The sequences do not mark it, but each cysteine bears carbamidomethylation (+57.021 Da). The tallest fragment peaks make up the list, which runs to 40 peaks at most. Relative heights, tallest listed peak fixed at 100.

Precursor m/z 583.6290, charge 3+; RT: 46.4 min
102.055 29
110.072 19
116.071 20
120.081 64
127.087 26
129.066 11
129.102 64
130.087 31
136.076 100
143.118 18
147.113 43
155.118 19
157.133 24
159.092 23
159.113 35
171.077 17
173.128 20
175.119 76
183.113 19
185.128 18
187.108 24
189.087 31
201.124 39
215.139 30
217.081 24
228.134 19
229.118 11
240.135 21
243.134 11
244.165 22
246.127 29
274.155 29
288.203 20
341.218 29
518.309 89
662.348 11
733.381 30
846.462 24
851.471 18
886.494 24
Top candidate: LSEEM[Oxidation]EKAEAIDVLR - fairly high, 90%
Calculated monoisotopic mass: 1747.8662 Da; Mass error: -0.6 ppm; Source protein: B12-binding domain-containing protein (PTTT1_LOCUS54010, A0A8J9X9D2); Protein's organism: Phaeodactylum tricornutum; Precursor neutral mass: 1747.865 Da; Order not fixed by the main ion series: L1-S2, E3-K7, A8-V13
What each peak is: 102.06 imm. E; 173.13 a2; 175.12 y1; 183.11 b2-H2O; 201.12 b2; 288.20 y2; 886.49 y8

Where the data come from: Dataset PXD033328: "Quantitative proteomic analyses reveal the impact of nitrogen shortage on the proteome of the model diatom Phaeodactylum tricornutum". organism=Phaeodactylum tricornutum. The sample: strain: Pt1 CCMP2561; material: cells; time: 7 days. Proteolysis was carried out with trypsin. The measurements used Q Exactive HF as the mass spectrometer and HCD for fragmentation.